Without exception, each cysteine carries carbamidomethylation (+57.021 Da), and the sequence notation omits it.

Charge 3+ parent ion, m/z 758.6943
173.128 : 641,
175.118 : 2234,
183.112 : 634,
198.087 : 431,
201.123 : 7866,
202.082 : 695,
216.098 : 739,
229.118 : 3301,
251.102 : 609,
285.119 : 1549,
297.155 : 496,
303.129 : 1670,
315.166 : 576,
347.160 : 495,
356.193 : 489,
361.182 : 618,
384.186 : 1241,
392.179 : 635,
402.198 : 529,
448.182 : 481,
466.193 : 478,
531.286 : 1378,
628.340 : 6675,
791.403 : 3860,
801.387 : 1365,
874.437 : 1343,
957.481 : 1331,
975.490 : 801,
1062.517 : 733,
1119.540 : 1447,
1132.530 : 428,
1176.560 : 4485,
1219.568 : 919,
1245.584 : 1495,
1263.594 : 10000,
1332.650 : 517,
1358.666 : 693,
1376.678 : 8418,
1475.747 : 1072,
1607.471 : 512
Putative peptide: SIQQLDQELM(+15.99)N(-17.03)EVNQSRSR
Reliability: 15%
Lower-ranked matches: SIQQLDQ(-17.03)ELM(+15.99)NEVNQSRSR, 5%; SIQQ(-17.03)LDQELM(+15.99)NEVNQSRSR, 5%; SIQ(-17.03)QLDQELM(+15.99)NEVNQSRSR, 5%; something else, 70%
Localization is not certain.
Precursor neutral mass: 2273.061 Da
Peaks accounted for, taking the likeliest candidate: a2 = 173.128 | y1 = 175.118 | b2-H2O = 183.112 | b2 = 201.123 | y8-H2O = 957.481 | y8 = 975.490 | y10 = 1219.568 | y11 = 1332.650

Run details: Organism(s): Schistosoma mansoni. Sample conditions: material: esophageal fragment of adult worm; time: adult, 45 days after mouse infection. Cleaved with trypsin. Mass spectrometer used: Q Exactive HF.